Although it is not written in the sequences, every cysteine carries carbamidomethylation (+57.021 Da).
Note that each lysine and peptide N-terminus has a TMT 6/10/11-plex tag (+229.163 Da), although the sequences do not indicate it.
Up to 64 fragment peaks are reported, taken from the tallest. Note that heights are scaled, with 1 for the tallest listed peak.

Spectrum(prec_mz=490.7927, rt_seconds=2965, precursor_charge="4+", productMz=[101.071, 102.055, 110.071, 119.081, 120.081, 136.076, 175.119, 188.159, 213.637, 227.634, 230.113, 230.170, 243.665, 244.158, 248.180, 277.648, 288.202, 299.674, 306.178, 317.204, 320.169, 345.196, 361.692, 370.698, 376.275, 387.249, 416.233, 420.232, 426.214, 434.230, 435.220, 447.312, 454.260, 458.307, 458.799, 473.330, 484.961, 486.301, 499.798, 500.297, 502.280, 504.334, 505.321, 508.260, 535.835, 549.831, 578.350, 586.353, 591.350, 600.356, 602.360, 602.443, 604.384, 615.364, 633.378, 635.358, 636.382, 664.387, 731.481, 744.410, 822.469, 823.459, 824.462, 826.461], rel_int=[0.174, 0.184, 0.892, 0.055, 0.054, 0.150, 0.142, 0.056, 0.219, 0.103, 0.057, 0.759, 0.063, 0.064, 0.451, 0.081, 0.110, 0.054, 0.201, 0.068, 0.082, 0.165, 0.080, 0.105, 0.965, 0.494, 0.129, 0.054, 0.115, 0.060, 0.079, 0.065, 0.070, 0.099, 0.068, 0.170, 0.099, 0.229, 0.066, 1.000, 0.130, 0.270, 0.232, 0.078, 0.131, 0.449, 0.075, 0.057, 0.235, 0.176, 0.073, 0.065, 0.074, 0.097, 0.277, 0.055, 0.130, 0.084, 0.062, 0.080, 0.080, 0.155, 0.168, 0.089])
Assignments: 101.071 = immonium Q | 102.055 = immonium E | 230.170 = whole tag | 244.158 = y2-NH3++ | 376.275 = y1 | 387.249 = b3++ | 416.233 = b2 | 500.297 = b5++ | 504.334 = y2 | 549.831 = b6++ | 591.350 = b7-H2O++ | 600.356 = b7++ | 615.364 = y3-H2O | 633.378 = y3 | 664.387 = b8++ | 744.410 = y4-NH3
Candidate peptides:
1. ADKPEVTQEQK 90%
Mods: only the fixed ones
Formula: C77[13C]12H149N18[15N]3O27
Mass error: +8.7 ppm
Matched intensity: 47%
Bond coverage: 8 of 10
Neutral mass: 1959.142 Da
Residues the ladder does not order: A1-D2, P4-E5

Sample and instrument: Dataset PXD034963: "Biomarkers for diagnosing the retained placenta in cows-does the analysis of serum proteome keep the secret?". The sample was obtained from Bos taurus. Conditions of this sample: material: serum; time: 12-24 h after calving; mixed groups: retained placenta and physiologic puerperium samples plus pooled internal standard. The peptides result from digestion with trypsin. The measurements were made on Q Exactive.